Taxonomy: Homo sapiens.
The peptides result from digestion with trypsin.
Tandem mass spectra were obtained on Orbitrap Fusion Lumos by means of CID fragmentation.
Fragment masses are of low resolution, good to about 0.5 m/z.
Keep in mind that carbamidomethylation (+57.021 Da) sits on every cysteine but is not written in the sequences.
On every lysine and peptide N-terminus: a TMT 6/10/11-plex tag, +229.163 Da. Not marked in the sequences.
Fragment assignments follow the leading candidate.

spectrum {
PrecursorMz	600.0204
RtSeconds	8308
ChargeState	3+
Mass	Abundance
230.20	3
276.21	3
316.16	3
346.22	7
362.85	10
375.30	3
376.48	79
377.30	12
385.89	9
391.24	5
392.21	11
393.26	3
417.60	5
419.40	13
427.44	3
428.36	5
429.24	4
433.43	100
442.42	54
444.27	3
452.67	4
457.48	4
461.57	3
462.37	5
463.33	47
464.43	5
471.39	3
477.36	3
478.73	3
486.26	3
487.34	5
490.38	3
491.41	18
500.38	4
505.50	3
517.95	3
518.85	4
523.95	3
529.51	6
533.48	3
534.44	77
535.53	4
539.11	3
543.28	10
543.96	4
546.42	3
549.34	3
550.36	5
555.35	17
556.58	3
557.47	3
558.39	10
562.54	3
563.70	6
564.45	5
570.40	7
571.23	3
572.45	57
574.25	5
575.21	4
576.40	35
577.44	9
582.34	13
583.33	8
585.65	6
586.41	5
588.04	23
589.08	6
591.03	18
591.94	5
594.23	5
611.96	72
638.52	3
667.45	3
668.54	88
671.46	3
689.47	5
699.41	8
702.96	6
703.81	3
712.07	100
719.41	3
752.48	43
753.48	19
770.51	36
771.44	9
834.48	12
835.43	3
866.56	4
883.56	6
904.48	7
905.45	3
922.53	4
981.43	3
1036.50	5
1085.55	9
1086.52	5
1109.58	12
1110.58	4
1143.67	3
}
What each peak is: y1 +K (376.48); y2 +S (463.33); y3 +L (576.40); y4 +I (689.47); b2 +TI (444.27); b3 +Q (572.45); b4 +F (719.41); b5 +D (834.48); b6++ +F (491.41); b7 +Q (1109.58); b8++ +I (611.96); b9++ +L (668.54); b10++ +S (712.07); y3-H2O (558.39); y4-H2O (671.46); b7++ or b3-NH3 (555.35); y1 isotope (377.30); y2 isotope (464.43); y3 isotope (577.44); b5 isotope (835.43); b7 isotope (1110.58)
Peptide call: TIQFDFQILSK 0.99
PTMs: only the fixed ones; Theoretical neutral mass: 1797.0442 Da; Precursor mass error: -2.7 ppm; Share of listed intensity explained: 45%; Bonds covered: 9 of 10; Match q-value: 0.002; Taxon: Homo sapiens; Neutral mass: 1797.039 Da